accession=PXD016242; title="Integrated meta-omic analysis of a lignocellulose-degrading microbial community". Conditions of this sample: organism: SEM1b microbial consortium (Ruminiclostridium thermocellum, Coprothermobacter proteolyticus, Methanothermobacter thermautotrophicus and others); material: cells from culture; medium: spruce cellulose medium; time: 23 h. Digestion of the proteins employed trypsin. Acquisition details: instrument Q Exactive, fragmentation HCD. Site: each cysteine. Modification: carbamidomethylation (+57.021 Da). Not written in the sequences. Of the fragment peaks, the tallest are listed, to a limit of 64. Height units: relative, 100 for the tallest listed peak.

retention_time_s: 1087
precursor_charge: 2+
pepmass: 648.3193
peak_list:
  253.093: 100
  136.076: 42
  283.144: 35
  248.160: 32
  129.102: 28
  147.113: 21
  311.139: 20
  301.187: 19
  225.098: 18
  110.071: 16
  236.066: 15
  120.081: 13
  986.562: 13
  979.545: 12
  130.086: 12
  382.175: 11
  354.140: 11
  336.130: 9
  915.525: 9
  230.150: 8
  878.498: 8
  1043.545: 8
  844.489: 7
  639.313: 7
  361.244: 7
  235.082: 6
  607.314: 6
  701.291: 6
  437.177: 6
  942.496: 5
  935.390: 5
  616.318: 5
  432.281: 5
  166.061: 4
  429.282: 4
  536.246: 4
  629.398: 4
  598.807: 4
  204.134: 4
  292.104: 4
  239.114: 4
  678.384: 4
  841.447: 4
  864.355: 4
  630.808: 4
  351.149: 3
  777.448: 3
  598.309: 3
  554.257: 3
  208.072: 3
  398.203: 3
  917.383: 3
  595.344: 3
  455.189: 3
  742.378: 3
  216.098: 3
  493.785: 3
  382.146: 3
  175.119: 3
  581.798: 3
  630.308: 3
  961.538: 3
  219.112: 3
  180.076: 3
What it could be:
1. DHTTVM[+15.9949]YAITK - 99%
Theoretical neutral mass: 1294.6227 Da | Precursor mass error: +1.0 ppm | Intensity explained: 67% | Bonds covered: 9 of 10 | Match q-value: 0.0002 | Order taken from the database: D1-H2
Peak labels: 147.113 y1 +K, 248.160 y2 +T, 361.244 y3 +I, 432.281 y4 +A, 595.344 y5 +Y, 742.378 y6 +M[+15.9949], 841.447 y7 +V, 942.496 y8 +T, 1043.545 y9 +T, 253.093 b2 +DH, 354.140 b3 +T, 455.189 b4 +T, 554.257 b5 +V, 701.291 b6 +M[+15.9949], 351.149 b6^2+, 864.355 b7 +Y, 935.390 b8 +A, 129.102 y1-H2O, 130.086 y1-NH3, 230.150 y2-H2O, 678.384 y6-CH4SO, 777.448 y7-CH4SO, 878.498 y8-CH4SO, 979.545 y9-CH4SO, 581.798 y10-H2O^2+, 235.082 b2-H2O, 336.130 b3-H2O, 437.177 b4-H2O, 536.246 b5-H2O, 917.383 b8-H2O, 225.098 a2, 616.318 precursor-CH4SO^2+, 639.313 precursor-H2O^2+, 239.114 HT internal, 110.071 immonium H, 136.076 immonium Y
Probably co-isolated: YFAASQSLKPGK (2+, m/z 648.85): 204.134 y2, 301.187 y3, 311.139 b2, 382.175 b3, 429.282 y4, 629.398 y6, 844.489 y8, 915.525 y9, 986.562 y10